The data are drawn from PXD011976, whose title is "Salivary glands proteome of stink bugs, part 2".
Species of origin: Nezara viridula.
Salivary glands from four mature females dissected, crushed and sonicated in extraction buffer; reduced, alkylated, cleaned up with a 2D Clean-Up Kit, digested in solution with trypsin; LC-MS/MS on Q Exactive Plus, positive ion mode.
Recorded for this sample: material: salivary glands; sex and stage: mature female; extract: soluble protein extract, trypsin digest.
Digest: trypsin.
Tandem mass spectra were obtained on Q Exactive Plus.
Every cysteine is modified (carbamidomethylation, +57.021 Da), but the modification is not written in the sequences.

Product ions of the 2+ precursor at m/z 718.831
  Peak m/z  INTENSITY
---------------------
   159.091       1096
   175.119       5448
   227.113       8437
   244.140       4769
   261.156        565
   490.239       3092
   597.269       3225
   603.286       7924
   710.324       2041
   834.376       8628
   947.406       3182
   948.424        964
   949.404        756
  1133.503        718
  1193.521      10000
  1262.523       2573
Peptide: SRPFDSQEWER (confidence 99%)
Modifications: none; Chemical formula: C62H89N19O21; Calculated mass: 1435.6480 Da; Share of listed intensity explained: 98%; Backbone bonds with an ion: 6 of 10; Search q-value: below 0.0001; Protein: Phosphatidylinositol diacylglycerol-lyase (NEZAVI_LOCUS3203, A0A9P0E645); Organism: Nezara viridula; Precursor neutral mass: 1435.647 Da
Assignments:
imm(W)	159.09
y1	175.12
b2-NH3	227.11
b2	244.14
y3	490.24
y9 2+	597.27
b5	603.29
p-NH3 2+	710.32
y6	834.38
b8	947.41
y7	949.40
b9	1133.50
y9	1193.52
b10	1262.52